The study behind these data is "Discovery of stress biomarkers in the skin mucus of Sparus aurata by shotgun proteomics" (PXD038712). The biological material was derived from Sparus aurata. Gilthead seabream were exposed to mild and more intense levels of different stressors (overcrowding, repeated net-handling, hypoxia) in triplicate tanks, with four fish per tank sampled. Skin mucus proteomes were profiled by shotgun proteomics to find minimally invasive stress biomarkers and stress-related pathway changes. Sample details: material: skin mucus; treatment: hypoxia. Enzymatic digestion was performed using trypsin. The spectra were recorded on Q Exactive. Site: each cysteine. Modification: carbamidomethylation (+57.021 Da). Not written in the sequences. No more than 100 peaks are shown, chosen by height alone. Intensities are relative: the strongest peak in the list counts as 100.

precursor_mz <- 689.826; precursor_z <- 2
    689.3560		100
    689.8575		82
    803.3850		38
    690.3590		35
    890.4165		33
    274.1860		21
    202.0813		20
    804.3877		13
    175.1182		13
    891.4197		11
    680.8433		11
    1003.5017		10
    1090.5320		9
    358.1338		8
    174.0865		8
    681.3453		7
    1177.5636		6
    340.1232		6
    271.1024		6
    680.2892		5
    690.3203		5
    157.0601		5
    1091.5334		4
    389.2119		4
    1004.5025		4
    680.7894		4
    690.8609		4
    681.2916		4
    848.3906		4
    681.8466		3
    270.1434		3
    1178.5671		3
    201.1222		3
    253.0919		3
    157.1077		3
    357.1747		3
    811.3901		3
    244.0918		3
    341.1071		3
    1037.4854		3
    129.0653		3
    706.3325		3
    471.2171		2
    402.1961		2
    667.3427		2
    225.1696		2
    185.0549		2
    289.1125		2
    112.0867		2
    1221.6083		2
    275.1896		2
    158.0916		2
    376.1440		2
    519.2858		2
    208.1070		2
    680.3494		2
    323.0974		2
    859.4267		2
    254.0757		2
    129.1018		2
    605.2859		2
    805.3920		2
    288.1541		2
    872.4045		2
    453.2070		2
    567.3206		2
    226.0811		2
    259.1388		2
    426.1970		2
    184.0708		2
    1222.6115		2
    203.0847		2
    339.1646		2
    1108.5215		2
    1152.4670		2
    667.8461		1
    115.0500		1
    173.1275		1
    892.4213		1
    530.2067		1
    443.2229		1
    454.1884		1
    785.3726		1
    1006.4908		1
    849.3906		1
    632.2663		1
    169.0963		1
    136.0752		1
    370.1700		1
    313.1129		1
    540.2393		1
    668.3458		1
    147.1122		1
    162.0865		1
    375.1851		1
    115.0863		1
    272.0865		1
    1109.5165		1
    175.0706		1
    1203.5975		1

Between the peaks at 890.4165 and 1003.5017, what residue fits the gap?
A difference of 113.0852 is observed; it matches leucine or isoleucine (L/I), residue mass 113.0841.

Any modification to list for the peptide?
Modifications to report: none.

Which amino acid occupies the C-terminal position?
It is arginine (R).

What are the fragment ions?
175.1182: y1
274.1860: y2
389.2119: y3
605.2859: y5
706.3325: y6
803.3850: y7
402.1961: y7²⁺
890.4165: y8
1003.5017: y9
1090.5320: y10
1177.5636: y11
202.0813: b2
289.1125: b3
376.1440: b4
157.1077: y1-H2O
158.0916: y1-NH3
785.3726: y7-H2O
872.4045: y8-H2O
184.0708: b2-H2O
185.0549: b2-NH3
271.1024: b3-H2O
272.0865: b3-NH3
358.1338: b4-H2O
471.2171: b5-H2O
174.0865: a2
157.0601: internal SS-H2O
173.1275: internal SL-CO
175.0706: internal SS
201.1222: internal SL
270.1434: internal SSL-H2O
288.1541: internal SSL
375.1851: internal SSSL
530.2067: internal PTTDD
112.0867: immonium R-NH3
203.0847: b2 iso1
275.1896: y2 iso1
804.3877: y7 iso1
805.3920: y7 iso2
891.4197: y8 iso1
892.4213: y8 iso2
1004.5025: y9 iso1
1091.5334: y10 iso1
1178.5671: y11 iso1

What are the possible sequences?
NSSSLSPTTDDVR (prob. 99%)
Another precursor seems to contribute: RLAPEYETAATR (2+, m/z 689.36): y5 519.2858, b5 567.3206, y7 811.3901, b7 859.4267, y9 1037.4854, y10 1108.5215, b11 1203.5975, y11 1221.6083